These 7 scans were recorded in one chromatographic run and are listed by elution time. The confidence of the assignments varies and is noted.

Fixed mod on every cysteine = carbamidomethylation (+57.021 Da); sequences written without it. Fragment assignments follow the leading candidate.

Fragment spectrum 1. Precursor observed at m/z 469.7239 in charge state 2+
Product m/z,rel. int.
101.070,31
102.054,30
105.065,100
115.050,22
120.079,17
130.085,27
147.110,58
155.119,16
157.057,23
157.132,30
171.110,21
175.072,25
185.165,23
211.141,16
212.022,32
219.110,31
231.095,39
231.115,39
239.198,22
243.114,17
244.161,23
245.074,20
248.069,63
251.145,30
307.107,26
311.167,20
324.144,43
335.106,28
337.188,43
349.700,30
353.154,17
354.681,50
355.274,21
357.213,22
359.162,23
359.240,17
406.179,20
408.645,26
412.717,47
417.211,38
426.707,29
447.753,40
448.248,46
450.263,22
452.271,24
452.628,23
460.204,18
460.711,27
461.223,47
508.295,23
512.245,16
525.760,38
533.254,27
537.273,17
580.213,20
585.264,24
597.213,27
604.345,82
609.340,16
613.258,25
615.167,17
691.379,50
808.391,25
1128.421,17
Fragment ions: 147.110 -> y1, 450.263 -> y4, 604.345 -> y6, 691.379 -> y7, 248.069 -> b2, 335.106 -> b3, 130.085 -> y1-NH3, 337.188 -> y7-H2O²⁺, 307.107 -> a3, 460.711 -> precursor-H2O²⁺, 120.079 -> immonium F
ID: SCSPGFGVK, 95%

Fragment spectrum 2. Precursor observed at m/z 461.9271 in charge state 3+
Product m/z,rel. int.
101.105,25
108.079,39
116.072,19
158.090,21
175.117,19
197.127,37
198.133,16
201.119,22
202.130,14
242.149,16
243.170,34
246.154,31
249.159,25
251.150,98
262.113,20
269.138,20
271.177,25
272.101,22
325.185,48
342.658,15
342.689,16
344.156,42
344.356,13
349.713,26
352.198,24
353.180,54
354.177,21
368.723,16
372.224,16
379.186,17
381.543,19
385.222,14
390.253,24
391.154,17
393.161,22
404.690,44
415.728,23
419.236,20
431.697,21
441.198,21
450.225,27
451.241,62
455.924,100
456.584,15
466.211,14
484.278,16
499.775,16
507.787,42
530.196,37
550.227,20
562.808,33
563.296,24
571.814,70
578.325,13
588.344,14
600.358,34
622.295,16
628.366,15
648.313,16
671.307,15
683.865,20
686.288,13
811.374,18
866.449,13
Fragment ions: 175.117 -> y1, 415.728 -> y7²⁺, 451.241 -> y8²⁺, 507.787 -> y9²⁺, 571.814 -> y10²⁺, 381.543 -> y10³⁺, 628.366 -> y11²⁺, 242.149 -> b2, 158.090 -> y1-NH3, 342.689 -> y6-H2O²⁺, 562.808 -> y10-H2O²⁺, 563.296 -> y10-NH3²⁺, 352.198 -> b3-H2O, 353.180 -> b3-NH3, 455.924 -> precursor-H2O³⁺
ID: QLQLAQEAAQKR, 99%

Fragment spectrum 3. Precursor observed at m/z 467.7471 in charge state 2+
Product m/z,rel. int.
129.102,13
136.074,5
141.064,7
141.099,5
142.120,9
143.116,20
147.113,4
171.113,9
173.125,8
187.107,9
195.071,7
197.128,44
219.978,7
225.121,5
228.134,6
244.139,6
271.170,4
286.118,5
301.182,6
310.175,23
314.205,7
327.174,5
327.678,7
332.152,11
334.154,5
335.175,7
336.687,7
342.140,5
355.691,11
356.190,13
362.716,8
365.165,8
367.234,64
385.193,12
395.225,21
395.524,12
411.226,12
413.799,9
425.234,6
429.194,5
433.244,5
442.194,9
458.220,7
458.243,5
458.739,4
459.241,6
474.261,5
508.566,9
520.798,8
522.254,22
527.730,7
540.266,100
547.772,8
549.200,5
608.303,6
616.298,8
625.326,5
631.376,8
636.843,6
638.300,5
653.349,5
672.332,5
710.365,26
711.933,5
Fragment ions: 147.113 -> y1, 310.175 -> y2, 171.113 -> b2, 625.326 -> b6, 129.102 -> y1-H2O, 143.116 -> a2, 458.739 -> precursor-H2O²⁺, 459.241 -> precursor-NH3²⁺, 136.074 -> immonium Y
ID: LGEVEPYK, 90%

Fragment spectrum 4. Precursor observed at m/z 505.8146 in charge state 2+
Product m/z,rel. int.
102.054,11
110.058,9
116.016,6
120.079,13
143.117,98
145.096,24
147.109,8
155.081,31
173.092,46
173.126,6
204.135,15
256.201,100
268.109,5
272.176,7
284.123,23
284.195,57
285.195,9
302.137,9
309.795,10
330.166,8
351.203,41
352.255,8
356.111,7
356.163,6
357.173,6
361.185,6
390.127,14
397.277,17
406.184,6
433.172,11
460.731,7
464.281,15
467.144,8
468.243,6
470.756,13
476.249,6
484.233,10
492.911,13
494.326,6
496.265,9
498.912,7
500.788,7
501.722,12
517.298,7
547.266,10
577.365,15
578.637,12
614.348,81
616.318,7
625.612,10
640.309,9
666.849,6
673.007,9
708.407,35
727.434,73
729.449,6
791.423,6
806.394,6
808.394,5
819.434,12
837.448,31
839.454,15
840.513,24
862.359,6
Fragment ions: 517.298 -> y4, 614.348 -> y5, 727.434 -> y6, 284.195 -> b3, 397.277 -> b4, 494.326 -> b5, 256.201 -> a3
ID: LAVIPWGVR, 65%; alternatively another sequence or form, 35%

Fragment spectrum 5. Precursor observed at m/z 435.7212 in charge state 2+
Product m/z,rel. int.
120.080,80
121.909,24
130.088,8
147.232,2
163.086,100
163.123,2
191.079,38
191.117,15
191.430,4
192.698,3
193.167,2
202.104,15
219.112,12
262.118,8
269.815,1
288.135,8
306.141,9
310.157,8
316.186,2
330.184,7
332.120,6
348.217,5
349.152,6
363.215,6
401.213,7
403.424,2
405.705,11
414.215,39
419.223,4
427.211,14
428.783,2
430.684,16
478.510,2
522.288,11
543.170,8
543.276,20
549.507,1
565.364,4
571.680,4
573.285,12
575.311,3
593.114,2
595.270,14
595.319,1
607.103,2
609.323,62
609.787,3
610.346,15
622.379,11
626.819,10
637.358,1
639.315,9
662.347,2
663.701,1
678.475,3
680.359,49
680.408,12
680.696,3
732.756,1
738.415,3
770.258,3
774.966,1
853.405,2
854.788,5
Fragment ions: 522.288 -> y4, 609.323 -> y5, 262.118 -> b2, 349.152 -> b3, 130.088 -> y1-NH3, 332.120 -> b3-NH3, 427.211 -> precursor-NH3²⁺, 120.080 -> immonium F
ID: NFSEVFK, 50%; alternatively another sequence or form, 50%

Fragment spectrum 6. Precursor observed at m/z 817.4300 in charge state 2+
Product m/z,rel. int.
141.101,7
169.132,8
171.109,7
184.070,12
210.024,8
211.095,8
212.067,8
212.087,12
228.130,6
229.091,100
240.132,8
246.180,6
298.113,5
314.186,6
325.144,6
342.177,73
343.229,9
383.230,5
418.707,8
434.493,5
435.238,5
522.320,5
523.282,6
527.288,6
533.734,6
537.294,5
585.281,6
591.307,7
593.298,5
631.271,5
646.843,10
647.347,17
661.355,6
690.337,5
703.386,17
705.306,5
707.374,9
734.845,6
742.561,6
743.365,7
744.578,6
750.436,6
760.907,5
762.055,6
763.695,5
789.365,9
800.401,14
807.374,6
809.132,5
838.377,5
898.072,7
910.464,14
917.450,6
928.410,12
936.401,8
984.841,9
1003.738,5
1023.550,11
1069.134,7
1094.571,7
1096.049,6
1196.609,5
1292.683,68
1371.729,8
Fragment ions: 246.180 -> y2, 522.320 -> y4, 910.464 -> y7, 1023.550 -> y8, 1094.571 -> y9, 1292.683 -> y11, 646.843 -> y11²⁺, 703.386 -> y12²⁺, 229.091 -> b2, 342.177 -> b3, 212.067 -> b2-NH3, 325.144 -> b3-NH3, 593.298 -> b6-H2O, 707.374 -> b7-NH3, 314.186 -> a3, 383.230 -> internal LPTA, 585.281 -> internal PTAISD
ID: NNLPTAISDWLYVK, 99%

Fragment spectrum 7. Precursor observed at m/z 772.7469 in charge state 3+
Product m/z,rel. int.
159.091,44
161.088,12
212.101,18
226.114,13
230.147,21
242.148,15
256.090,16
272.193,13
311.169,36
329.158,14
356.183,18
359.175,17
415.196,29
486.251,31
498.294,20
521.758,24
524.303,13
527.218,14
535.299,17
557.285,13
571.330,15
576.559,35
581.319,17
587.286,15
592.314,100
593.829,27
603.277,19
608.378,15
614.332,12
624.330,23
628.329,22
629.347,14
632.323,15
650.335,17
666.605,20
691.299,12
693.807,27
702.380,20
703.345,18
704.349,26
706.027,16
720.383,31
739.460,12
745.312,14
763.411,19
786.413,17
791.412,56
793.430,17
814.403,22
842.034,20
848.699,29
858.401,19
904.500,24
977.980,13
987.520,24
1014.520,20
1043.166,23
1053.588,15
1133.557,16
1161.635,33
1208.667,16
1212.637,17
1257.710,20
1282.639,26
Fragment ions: 535.299 -> y4, 592.314 -> y5, 720.383 -> y6, 791.412 -> y7, 904.500 -> y8, 1161.635 -> y11, 581.319 -> y11²⁺, 415.196 -> b3, 587.286 -> b5, 858.401 -> b8, 1212.637 -> b12, 703.345 -> y6-NH3, 1257.710 -> y12-NH3, 629.347 -> y12-NH3²⁺, 242.148 -> internal ALG, 159.091 -> immonium W
ID: LDWATAEALALGSLLAQGFNVR, 90%

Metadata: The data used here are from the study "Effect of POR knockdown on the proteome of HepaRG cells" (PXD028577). Derived from Homo sapiens. Recorded for this sample: strain: HepaRG; material: differentiated HepaRG cells. Proteins were proteolysed with trypsin. What were the spectra measured on? 6550 iFunnel Q-TOF LC/MS.